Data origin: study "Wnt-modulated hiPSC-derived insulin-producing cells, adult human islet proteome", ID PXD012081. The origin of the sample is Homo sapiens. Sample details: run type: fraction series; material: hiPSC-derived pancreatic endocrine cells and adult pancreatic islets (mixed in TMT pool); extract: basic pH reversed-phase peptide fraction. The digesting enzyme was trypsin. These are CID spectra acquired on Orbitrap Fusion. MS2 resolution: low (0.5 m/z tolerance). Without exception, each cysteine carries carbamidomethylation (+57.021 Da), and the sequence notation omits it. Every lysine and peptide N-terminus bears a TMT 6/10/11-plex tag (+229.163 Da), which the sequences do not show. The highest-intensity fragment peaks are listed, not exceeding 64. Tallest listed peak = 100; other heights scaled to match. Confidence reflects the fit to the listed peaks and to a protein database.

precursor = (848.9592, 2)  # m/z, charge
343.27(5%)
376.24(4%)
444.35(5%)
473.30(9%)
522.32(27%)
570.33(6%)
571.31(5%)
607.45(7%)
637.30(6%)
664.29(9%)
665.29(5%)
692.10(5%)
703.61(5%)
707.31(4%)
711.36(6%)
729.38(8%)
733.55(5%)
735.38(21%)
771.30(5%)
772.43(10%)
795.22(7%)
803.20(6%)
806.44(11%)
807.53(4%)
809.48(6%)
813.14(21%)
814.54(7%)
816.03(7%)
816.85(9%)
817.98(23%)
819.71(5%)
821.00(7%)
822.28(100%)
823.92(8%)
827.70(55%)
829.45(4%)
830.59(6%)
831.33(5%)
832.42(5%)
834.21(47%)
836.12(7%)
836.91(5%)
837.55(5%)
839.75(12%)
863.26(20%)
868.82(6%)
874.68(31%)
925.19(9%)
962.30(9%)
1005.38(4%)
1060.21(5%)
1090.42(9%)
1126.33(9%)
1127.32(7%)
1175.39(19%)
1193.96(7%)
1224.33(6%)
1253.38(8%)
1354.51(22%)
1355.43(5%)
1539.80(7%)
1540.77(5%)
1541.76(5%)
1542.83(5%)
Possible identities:
1. ITYQVPEDFISR (confident, 99%)
Modified residues: only the fixed ones
Calculated mass: 1695.9035 Da
Organism: Homo sapiens
Observed mass: 1695.904 Da
Interpreted peaks: 343.27 (b1) | 522.32 (y4) | 637.30 (y5) | 707.31 (a4) | 735.38 (b4) | 806.44 (a5) | 834.21 (b5) | 839.75 (parent-H2O(2+)) | 863.26 (y7) | 962.30 (y8) | 1090.42 (y9) | 1175.39 (b8) | 1253.38 (y10) | 1354.51 (y11) | 1355.43 (y11 isotope)